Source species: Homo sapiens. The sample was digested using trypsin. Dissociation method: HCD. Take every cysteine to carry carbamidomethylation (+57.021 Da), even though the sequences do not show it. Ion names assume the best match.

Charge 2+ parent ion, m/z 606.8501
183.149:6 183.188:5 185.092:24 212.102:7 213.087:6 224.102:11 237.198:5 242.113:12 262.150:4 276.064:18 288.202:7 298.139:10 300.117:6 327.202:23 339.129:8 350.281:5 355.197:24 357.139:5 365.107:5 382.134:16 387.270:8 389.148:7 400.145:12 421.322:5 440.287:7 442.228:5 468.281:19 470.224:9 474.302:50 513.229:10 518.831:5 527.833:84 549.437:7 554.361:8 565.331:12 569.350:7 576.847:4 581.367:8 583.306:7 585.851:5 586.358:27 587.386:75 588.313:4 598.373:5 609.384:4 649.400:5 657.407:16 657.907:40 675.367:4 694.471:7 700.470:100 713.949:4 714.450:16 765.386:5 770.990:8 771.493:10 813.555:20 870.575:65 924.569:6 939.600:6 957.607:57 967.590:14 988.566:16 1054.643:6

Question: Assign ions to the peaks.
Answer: 288.202 is y2+ | 387.270 is y3+ | 474.302 is y4+ | 587.386 is y5+ | 700.470 is y6+ | 813.555 is y7+ | 870.575 is y8+ | 957.607 is y9+ | 527.833 is y10++ | 400.145 is b4+ | 513.229 is b5+ | 939.600 is y9-H2O+ | 518.831 is y10-H2O++ | 382.134 is b4-H2O+ | 185.092 is internal PS | 224.102 is internal PSG-H2O | 242.113 is internal PSG | 355.197 is internal PSGL | 468.281 is internal PSGLL | 581.367 is internal PSGLLI

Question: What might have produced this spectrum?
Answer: [Carbamyl]-DPSGLLISVIR (near certain, 99%)